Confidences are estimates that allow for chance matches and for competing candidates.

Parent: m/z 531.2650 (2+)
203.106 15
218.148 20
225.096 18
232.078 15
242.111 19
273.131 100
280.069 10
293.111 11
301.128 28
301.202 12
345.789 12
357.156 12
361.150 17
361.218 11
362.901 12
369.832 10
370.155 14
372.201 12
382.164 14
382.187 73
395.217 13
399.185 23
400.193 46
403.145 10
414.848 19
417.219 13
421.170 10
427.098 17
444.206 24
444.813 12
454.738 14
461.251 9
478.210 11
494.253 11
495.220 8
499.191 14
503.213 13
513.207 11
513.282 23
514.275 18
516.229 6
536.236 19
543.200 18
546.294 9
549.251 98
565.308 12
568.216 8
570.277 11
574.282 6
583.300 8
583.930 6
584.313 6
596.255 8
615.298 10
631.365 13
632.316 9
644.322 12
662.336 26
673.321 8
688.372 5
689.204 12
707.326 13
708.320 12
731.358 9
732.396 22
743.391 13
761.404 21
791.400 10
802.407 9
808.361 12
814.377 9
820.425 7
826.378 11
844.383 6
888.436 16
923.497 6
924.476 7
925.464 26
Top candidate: HYVIADTDK 0.98
Modified residues: none
Calculated mass: 1060.5189 Da
Error: -3.3 ppm
Bond coverage: 5 of 8
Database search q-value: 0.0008
Residues whose order the peaks leave open: D6-K9
Peak identities: 273.131 [a(2)], 549.251 [y(5)], 382.187 [b(3)-H2O], 400.193 [b(3)], 301.128 [b(2)], 662.336 [y(6)], 513.282 [b(4)], 761.404 [y(7)], 743.391 [y(7)-H2O], 372.201 [a(3)], 644.322 [y(6)-H2O], 478.210 [y(4)], 403.145 [int. ADTD], 924.476 [y(8)], 584.313 [b(5)]

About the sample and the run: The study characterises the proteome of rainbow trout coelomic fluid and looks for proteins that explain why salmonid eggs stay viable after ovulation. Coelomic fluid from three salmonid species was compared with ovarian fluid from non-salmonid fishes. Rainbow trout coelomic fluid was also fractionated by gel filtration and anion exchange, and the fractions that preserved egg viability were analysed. Proteins were subjected to digestion with trypsin. Instrument of acquisition: timsTOF Pro.